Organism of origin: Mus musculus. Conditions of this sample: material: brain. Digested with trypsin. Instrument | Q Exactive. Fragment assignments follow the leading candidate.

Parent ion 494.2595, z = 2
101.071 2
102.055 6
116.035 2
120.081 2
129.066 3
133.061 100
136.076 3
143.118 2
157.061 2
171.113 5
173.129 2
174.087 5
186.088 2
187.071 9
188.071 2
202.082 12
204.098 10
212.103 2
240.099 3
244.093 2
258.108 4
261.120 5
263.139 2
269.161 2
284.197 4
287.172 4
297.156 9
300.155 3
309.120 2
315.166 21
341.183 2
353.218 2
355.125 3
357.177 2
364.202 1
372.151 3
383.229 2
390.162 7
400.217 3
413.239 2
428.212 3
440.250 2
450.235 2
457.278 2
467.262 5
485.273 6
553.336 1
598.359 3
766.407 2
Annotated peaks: internal-GA-CO 101.071; Imm-E 102.055; y1-NH3 116.035; internal-GA 129.066; y1 133.061; internal-LG-CO 143.118; internal-LG 171.113; a2 174.087; y2-H2O 186.088; y2-NH3 187.071; b2 202.082; y2 204.098; internal-EGA-H2O 240.099; y3-NH3 244.093; internal-EGA 258.108; y3 261.120; internal-LLG 284.197; a3 287.172; b3-H2O 297.156; internal-GIE 300.155; b3 315.166; internal-GIEG 357.177; y4-H2O 372.151; y4 390.162; internal-LGIE 413.239; a5 457.278; b5-H2O 467.262; b5 485.273; b6 598.359; b8-H2O 766.407
Match: NSLLGIEGAN, probability 99%
PTMs: none; Theoretical neutral mass: 986.5033 Da; Error: +1.2 ppm; Cleavages seen: 7 of 9; Termini: one end was not made by the enzyme